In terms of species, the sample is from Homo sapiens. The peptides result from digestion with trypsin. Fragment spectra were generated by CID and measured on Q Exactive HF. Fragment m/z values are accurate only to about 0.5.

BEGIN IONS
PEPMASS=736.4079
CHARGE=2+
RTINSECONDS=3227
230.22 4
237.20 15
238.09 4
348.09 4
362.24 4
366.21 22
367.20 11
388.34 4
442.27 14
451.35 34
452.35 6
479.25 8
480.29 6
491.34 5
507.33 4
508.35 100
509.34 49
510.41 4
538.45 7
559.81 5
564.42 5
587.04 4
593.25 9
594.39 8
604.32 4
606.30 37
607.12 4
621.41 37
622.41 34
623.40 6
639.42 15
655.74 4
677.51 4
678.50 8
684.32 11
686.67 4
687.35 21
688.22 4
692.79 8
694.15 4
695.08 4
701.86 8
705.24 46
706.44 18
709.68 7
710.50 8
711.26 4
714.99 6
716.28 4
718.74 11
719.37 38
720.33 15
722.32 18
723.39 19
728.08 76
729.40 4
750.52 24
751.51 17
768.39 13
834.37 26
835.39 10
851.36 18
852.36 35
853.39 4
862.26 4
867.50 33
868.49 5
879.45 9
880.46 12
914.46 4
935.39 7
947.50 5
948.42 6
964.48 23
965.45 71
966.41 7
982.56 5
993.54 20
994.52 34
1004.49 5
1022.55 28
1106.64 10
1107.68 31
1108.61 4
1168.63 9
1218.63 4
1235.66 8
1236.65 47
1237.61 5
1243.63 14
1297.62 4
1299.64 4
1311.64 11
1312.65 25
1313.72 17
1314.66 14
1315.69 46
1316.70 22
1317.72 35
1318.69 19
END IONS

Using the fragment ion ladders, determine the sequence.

Precursor: m/z 736.4079; charge: 2+; neutral mass: 1470.801 Da.

Reading from the C-terminal end, the y series starts at water plus a proton (19.018):
y1 451.35: +432.33 = K(+304.21)
y2 508.35: +57.00 = G
y3 621.41: +113.06 = L/I
y4 750.52: +129.11 = E
y5 879.45: +128.93 = E
y6 993.54: +114.09 = N
y7 1106.64: +113.10 = L/I
y8 1235.66: +129.02 = E
The gap from the last y ion to the whole peptide (MH+) is 236.15, which corresponds to a gap consistent with H + V

From the N-terminus, the b series, with one proton (1.007) as its origin:
b2 237.20: +236.19 = a gap consistent with H + V
b3 366.21: +129.01 = E
b4 479.25: +113.04 = L/I
b5 593.25: +114.00 = N
b6 722.32: +129.07 = E
b7 851.36: +129.04 = E
b8 964.48: +113.12 = L/I
Difference between MH+ less water and the last b ion: 489.32 = a gap consistent with G + K(+304.21)

These singly charged ions give only part of the sequence: <gap 236.19>ELNEELGK[TMTpro]. Read L as L or I.

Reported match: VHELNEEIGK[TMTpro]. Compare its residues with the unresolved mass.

236.19 Da is VH, whose residues add up to 236.127.
Total: 1470.800 Da calculated, 1470.801 Da from the precursor.

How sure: 0.99
Fragment matches:
mz,ion
451.35,y1
508.35,y2
621.41,y3
750.52,y4
879.45,y5
993.54,y6
1106.64,y7
1235.66,y8
687.35,y9^2
237.20,b2
366.21,b3
479.25,b4
593.25,b5
722.32,b6
851.36,b7
964.48,b8
491.34,y2-NH3
604.32,y3-NH3
1218.63,y8-NH3
348.09,b3-H2O
834.37,b7-NH3
947.50,b8-NH3
1004.49,b9-NH3
452.35,y1 13C
835.39,b7-NH3 13C